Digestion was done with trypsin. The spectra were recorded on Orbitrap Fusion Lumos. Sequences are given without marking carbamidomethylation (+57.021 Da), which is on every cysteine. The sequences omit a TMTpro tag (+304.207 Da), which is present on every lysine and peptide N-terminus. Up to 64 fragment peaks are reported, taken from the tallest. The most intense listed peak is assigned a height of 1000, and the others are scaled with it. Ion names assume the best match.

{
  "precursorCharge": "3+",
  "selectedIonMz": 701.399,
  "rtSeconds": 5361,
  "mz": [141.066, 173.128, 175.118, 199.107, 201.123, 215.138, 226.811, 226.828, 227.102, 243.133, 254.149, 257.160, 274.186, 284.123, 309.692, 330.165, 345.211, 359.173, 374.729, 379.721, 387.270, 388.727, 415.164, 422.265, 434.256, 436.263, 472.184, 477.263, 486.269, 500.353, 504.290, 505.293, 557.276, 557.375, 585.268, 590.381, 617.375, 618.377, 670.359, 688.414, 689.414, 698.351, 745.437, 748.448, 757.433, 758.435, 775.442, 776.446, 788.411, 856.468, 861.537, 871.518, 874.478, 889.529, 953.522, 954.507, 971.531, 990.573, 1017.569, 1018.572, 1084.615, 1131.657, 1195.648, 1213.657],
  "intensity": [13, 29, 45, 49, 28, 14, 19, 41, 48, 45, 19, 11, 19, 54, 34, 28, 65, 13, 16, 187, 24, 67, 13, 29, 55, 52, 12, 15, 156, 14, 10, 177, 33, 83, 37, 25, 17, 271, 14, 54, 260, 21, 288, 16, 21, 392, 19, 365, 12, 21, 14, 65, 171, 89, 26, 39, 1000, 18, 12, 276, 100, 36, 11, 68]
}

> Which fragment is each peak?
173.128 is SL-CO internal; 175.118 is y1; 199.107 is PE-CO internal; 201.123 is SL internal; 215.138 is LE-CO internal; 227.102 is PE internal; 243.133 is LE internal; 257.160 is y2-NH3; 274.186 is y2; 284.123 is PEG internal; 330.165 is SLE internal; 359.173 is GMGL internal; 387.270 is y3; 415.164 is PEGM internal; 434.256 is b1; 472.184 is PEGMG internal; 477.263 is y9-H2O++; 486.269 is y9++; 500.353 is y4; 505.293 is b2; 557.375 is y5; 585.268 is PEGMGL internal; 590.381 is a3; 618.377 is b3; 688.414 is y6; 689.414 is b4; 745.437 is y7; 748.448 is a5; 758.435 is b5-H2O; 776.446 is b5; 856.468 is y8-H2O; 861.537 is a6; 871.518 is b6-H2O; 874.478 is y8; 889.529 is b6; 953.522 is y9-H2O; 954.507 is y9-NH3; 971.531 is y9; 990.573 is a7; 1018.572 is b7; 1084.615 is y10; 1131.657 is b8; 1195.648 is y11-H2O; 1213.657 is y11

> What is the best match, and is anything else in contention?
EALASLELPEGMGLIVR
Confidence in the match: 99%
Lower-ranked matches: n/a

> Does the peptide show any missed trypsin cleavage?
No site was missed.